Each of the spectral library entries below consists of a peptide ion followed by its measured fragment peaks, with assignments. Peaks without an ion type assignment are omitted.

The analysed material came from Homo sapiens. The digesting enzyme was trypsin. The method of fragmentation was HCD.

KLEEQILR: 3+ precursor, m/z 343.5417
84.05   17 [imm E-H2O]
84.08   12 [imm K-NH3]
86.10   100 [imm L/I]
101.07   4 [imm Q]
102.06   6 [imm E]
158.09   4 [y1-NH3]
175.12   29 [y1]
242.19   3 [b2]
271.18   2 [y2-NH3]
288.20   21 [y2]
401.29   7 [y3]
512.32   3 [y4-NH3]
Certainty: 95%